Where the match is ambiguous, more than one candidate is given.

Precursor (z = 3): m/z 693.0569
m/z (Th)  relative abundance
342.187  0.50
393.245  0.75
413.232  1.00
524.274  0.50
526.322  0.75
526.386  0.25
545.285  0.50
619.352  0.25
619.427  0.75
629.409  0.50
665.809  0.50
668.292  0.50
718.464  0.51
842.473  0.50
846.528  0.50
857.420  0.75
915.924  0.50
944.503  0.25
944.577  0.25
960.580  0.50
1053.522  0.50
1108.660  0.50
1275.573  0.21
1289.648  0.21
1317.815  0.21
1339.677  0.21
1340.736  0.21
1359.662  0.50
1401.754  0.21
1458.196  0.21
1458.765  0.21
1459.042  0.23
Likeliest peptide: LADLLDSLEFNQVIIFVK [90%]
Chemical formula: C98H157N21O28
Mass error: -0.9 ppm
Measured neutral mass: 2076.149 Da
Residues the ladder does not order: L1-L4, D6-F10, F16-K18
Interpreted peaks: 393.245 y3, 413.232 b4, 526.322 b5, 619.427 y5, 846.528 y7, 960.580 y8, 1359.662 b12, 1458.765 b13

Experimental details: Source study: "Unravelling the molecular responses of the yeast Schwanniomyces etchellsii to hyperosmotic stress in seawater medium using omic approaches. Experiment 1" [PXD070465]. Sample conditions: organism: Schwanniomyces etchellsii; strain: CECT 11406; material: yeast cells. For digestion, trypsin was used. Instrument used: TripleTOF 6600+.